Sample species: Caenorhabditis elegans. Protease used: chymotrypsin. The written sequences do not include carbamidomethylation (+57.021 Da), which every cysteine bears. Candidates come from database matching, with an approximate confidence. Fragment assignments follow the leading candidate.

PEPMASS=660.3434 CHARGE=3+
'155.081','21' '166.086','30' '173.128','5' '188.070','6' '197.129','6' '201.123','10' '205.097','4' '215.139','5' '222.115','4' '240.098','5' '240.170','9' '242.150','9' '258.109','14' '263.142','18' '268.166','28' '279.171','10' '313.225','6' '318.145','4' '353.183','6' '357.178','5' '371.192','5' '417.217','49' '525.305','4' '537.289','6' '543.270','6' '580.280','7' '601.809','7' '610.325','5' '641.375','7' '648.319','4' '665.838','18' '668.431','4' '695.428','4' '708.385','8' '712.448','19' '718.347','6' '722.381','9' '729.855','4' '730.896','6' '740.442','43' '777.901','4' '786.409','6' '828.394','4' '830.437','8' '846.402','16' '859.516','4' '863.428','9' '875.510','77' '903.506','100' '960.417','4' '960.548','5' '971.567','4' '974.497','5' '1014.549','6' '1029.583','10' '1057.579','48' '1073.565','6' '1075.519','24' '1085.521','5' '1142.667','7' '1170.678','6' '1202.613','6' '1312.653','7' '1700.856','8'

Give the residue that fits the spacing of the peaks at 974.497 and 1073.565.
Observed 99.068, residue mass 99.068, matched to valine (V).

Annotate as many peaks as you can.
y1 +F 166.086; y2 +I 279.171; b3 +KAI 313.225; b6 +EM(ox)E 718.347; b7 +Q 846.402; b8 +K 974.497; b9 +V 1073.565; b9++ 537.289; b10 +E 1202.613; b10++ 601.809; b11++ +Q 665.838; b12++ +L 722.381; b13++ +Q 786.409; b14 +E 1700.856; b5-CH4SO 525.305; b7-H2O 828.394; b11-H2O 1312.653; b13-NH3++ 777.901

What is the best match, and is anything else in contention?
KAIEM(ox)EQKVEQLQEIF
Probability: 99%

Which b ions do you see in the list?
b3, b6, b7, b8, b9, b10, b11, b12, b13 and b14.

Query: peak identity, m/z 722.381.
m/z 722.381 corresponds to b12++, i.e. the first 12 residues (KAIEMEQKVEQL), charge 2+.